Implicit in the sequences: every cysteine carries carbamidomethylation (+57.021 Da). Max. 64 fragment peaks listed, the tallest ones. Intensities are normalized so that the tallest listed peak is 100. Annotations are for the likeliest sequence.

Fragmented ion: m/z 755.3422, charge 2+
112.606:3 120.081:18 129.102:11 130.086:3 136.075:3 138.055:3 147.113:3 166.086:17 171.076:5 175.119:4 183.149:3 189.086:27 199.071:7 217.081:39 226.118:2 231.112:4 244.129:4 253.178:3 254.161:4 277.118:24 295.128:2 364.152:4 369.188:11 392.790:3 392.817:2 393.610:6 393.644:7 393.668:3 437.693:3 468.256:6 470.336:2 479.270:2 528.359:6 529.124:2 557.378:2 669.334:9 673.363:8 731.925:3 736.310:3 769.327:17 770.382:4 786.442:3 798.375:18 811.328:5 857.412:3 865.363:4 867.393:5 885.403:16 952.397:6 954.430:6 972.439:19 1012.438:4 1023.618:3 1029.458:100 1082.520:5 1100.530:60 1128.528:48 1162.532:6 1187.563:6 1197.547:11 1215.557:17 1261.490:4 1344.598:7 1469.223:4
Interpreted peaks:
mz,ion
1029.458,b10
1100.530,a11
1128.528,b11
217.081,ES internal
189.086,ES-CO internal
277.118,y2-H2O
972.439,b9
120.081,F immonium
798.375,b7
166.086,y1
1215.557,b12
885.403,b8
369.188,b3
1197.547,b12-H2O
669.334,b6
1344.598,b13
199.071,ES-H2O internal
1187.563,a12
954.430,b9-H2O
468.256,b4
867.393,b8-H2O
1012.438,b10-NH3
254.161,b2
364.152,y3-H2O
770.382,a7
244.129,SGV internal
857.412,a8
226.118,SGV-H2O internal
295.128,y2
Proposed peptide: RPDVSNESSGVSEF (99%)
Formula: C62H96N18O26 | Monoisotopic mass: 1508.6743 Da | Precursor error: -3.0 ppm | Matched intensity: 76% | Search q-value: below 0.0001 | Order not fixed by the main ion series: R1-P2, S5-N6

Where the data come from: The sample comes from Schistosoma mansoni. Experimental condition: material: esophageal fragment of adult worm; time: adult, 45 days after mouse infection. Protease used: trypsin. Mass spectrometer used: Q Exactive HF.